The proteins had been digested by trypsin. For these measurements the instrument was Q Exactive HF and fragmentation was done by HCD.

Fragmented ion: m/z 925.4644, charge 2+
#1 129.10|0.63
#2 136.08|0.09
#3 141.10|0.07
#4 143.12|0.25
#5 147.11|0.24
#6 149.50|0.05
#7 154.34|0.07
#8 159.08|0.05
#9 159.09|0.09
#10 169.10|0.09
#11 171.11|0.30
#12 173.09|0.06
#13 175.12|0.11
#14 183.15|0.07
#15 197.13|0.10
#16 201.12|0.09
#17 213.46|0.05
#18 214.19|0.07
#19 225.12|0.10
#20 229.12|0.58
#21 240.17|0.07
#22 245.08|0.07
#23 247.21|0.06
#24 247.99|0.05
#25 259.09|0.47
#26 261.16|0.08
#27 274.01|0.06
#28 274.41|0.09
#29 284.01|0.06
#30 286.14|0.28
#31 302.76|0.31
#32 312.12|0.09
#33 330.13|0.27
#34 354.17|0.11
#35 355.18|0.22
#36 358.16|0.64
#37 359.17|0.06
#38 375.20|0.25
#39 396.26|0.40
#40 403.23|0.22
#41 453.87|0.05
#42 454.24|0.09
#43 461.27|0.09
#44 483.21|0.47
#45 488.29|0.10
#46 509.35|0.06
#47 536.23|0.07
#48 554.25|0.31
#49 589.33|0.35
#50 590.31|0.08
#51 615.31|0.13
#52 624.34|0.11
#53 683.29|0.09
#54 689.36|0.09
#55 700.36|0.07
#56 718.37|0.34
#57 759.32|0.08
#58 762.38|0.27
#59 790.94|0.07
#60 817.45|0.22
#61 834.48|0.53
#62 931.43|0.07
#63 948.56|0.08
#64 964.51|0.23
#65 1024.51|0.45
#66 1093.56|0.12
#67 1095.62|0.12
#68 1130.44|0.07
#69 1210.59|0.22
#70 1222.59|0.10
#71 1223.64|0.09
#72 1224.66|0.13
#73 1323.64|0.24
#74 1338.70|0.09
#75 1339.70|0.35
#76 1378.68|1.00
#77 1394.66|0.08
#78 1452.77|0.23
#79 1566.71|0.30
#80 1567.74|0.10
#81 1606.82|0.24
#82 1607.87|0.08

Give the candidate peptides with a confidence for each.
#1 GLLGDATEEFVETLNNK (99%)

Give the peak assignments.
129.10: y1-H2O
143.12: a2
147.11: y1
171.11: b2
261.16: y2
286.14: internal LGD
375.20: y3
488.29: y4
589.33: y5
700.36: y6-H2O
718.37: y6
817.45: y7
964.51: y8
1093.56: y9
1222.59: y10
1323.64: y11
1394.66: y12
1566.71: y14

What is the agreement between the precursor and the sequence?
The theoretical m/z is 925.4625, which gives an error of +2.0 ppm.